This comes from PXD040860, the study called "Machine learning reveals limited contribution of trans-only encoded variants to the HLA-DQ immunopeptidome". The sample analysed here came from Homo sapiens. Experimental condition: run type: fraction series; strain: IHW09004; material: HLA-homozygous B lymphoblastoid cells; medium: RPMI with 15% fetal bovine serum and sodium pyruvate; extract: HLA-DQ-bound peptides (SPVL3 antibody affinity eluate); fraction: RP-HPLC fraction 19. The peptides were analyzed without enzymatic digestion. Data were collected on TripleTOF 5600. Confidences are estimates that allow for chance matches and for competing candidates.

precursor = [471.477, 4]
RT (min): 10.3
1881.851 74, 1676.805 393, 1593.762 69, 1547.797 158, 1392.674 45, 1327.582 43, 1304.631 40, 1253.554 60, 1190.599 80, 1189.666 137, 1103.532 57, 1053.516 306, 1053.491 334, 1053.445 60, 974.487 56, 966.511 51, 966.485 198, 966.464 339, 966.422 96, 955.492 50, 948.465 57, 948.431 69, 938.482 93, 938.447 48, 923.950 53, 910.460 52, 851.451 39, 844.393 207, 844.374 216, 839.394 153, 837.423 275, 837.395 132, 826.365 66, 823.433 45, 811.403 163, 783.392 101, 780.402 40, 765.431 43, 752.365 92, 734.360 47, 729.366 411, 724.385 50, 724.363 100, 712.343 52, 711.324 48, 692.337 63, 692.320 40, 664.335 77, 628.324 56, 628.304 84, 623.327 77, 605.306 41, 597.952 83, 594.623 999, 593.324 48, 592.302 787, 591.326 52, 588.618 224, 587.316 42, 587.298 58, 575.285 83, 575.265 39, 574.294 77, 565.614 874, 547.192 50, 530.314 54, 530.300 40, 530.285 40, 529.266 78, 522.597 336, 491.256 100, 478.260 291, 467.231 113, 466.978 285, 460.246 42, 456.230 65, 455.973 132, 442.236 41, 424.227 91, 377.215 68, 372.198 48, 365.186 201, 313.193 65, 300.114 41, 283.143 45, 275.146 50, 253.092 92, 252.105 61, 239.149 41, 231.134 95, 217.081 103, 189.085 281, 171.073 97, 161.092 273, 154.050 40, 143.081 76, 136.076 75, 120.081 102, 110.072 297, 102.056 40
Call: TSEGVRYFVDHNTRTT (99%)
PTMs: none | Chemical formula: C80H123N25O28 | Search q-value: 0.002 | Source protein: NEDD4-like E3 ubiquitin-protein ligase WWP2 (WWP2, O00308) | Protein positions: 455-470 | Residues whose order the peaks leave open: G4-V9, R14-T15
Fragment matches: [(102.056, "y1-H2O"), (110.072, "immonium H"), (120.081, "immonium F"), (136.076, "immonium Y"), (161.092, "a2"), (171.073, "b2-H2O"), (189.085, "b2"), (217.081, "int(SE)"), (253.092, "int(DH)"), (300.114, "b3-H2O"), (365.186, "y6++"), (372.198, "int(NTR)"), (377.215, "y3"), (460.246, "y4-H2O"), (466.978, "p-H2O++++"), (467.231, "p-NH3++++"), (478.260, "y4"), (522.597, "y13+++"), (565.614, "y14+++"), (574.294, "y5-H2O"), (575.285, "y5-NH3"), (588.618, "b15+++"), (592.302, "y5"), (594.623, "y15+++"), (628.304, "p+++"), (712.343, "y6-NH3"), (729.366, "y6"), (783.392, "y13++"), (826.365, "y7-H2O"), (839.394, "y14-NH3++"), (844.393, "y7"), (1392.674, "y11-NH3"), (1547.797, "y13-H2O"), (1676.805, "y14-H2O")]